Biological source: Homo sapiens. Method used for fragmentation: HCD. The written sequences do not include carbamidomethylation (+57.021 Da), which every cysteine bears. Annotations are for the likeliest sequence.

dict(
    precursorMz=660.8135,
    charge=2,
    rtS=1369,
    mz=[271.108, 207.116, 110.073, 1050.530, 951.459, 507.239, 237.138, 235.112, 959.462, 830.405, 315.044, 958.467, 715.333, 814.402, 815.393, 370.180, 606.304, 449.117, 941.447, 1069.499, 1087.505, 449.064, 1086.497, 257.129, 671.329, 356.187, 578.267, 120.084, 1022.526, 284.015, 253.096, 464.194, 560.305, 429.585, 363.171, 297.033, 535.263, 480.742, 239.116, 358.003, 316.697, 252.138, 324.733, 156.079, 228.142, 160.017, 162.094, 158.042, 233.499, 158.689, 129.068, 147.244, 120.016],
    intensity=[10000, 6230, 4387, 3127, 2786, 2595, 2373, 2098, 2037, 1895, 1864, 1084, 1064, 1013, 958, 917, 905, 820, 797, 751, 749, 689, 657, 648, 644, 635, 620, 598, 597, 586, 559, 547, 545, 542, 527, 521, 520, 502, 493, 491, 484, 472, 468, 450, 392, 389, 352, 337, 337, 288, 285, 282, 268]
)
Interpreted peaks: 271.108 y_2 +HD | 370.180 y_3 +V | 507.239 y_4 +H | 606.304 y_5 +V | 830.405 y_7 +SH | 958.467 y_8 +Q | 235.112 b_2 +SF | 363.171 b_3 +Q | 578.267 b_5 +QS | 715.333 b_6 +H | 814.402 b_7 +V | 951.459 b_8 +H | 1050.530 b_9 +V | 253.096 y_2-H2O | 941.447 y_8-NH3 | 1069.499 y_9-NH3 | 207.116 a_2 | 237.138 internal HV | 257.129 internal QQ | 110.073 Imm-H | 120.084 Imm-F
Match: SFQQSHVHVHD [0.99]
PTMs: none | Formula: C57H81N19O18 | Calculated monoisotopic mass: 1319.6007 Da | Error: +8.9 ppm | Bond coverage: 8 of 10 | Species: Homo sapiens | Precursor neutral mass: 1319.612 Da